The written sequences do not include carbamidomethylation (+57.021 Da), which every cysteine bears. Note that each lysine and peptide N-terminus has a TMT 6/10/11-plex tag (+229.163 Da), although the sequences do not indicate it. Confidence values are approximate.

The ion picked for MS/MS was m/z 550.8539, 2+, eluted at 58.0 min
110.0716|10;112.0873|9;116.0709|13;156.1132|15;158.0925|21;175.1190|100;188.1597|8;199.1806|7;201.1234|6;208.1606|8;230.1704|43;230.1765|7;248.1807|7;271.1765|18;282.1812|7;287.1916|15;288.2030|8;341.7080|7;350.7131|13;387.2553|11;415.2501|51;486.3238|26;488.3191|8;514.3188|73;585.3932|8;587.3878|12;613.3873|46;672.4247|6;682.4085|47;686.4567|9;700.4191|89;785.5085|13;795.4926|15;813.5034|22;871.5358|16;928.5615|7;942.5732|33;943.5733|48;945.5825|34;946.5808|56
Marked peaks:
175.1190: y1
288.2030: y2
488.3191: y4
587.3878: y5
686.4567: y6
287.1916: b1
415.2501: b2
514.3188: b3
613.3873: b4
700.4191: b5
813.5034: b6
158.0925: y1-NH3
271.1765: y2-NH3
682.4085: b5-H2O
795.4926: b6-H2O
387.2553: a2
486.3238: a3
585.3932: a4
672.4247: a5
785.5085: a6
201.1234: internal SL
112.0873: R-NH3 immonium
230.1704: intact tag
ID: GQVVSLIR (confident)
Mods: only the fixed ones; Theoretical neutral mass: 1099.6916 Da; Explained intensity: 69%; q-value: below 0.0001; Protein: Calpain-1 catalytic subunit (CAPN1, P07384); Position in protein: 286-293; Species: Homo sapiens; Observed mass: 1099.693 Da

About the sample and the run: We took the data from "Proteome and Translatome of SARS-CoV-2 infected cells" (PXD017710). Source organism: Homo sapiens. The sample: run type: fraction series; material: cells; fraction: 6. The protease used was trypsin. Instrument: Q Exactive HF, HCD.